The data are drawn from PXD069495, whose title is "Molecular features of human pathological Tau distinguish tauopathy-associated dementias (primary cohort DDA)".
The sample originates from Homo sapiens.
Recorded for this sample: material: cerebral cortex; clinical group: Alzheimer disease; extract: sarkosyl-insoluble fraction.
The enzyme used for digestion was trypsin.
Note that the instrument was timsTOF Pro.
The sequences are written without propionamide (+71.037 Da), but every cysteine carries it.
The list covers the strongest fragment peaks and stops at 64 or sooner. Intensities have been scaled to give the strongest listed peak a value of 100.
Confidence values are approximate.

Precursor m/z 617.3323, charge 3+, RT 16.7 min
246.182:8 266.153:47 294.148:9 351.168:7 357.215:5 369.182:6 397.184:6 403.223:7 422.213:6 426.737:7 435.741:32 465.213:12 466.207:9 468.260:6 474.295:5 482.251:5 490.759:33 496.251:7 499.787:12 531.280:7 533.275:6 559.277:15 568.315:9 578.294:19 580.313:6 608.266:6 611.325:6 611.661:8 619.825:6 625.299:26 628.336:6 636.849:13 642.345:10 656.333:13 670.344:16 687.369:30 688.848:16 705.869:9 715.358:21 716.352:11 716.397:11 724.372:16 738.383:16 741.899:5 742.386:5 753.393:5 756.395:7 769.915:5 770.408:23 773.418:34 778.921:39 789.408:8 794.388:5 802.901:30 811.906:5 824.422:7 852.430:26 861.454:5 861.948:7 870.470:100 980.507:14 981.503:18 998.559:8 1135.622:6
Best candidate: TRSAPTAPTPPPPPPPATP
How sure: weak
Annotation:
246.182 8 ?
266.153 47 ?
294.148 9 ?
351.168 7 ?
357.215 5 ?
369.182 6 ?
397.184 6 ?
403.223 7 ?
422.213 6 ?
426.737 7 ?
435.741 32 ?
465.213 12 ?
466.207 9 ?
468.260 6 ?
474.295 5 ?
482.251 5 y5
490.759 33 b10++
496.251 7 b5-NH3
499.787 12 ?
531.280 7 ?
533.275 6 ?
559.277 15 ?
568.315 9 ?
578.294 19 ?
580.313 6 ?
608.266 6 ?
611.325 6 p-H2O+++
611.661 8 p-NH3+++
619.825 6 ?
625.299 26 ?
628.336 6 ?
636.849 13 ?
642.345 10 ?
656.333 13 ?
670.344 16 ?
687.369 30 ?
688.848 16 ?
705.869 9 ?
715.358 21 ?
716.352 11 ?
716.397 11 ?
724.372 16 ?
738.383 16 ?
741.899 5 ?
742.386 5 ?
753.393 5 ?
756.395 7 ?
769.915 5 ?
770.408 23 ?
773.418 34 y8
778.921 39 ?
789.408 8 ?
794.388 5 ?
802.901 30 ?
811.906 5 ?
824.422 7 ?
852.430 26 ?
861.454 5 ?
861.948 7 ?
870.470 100 y9
980.507 14 b10
981.503 18 ?
998.559 8 ?
1135.622 6 ?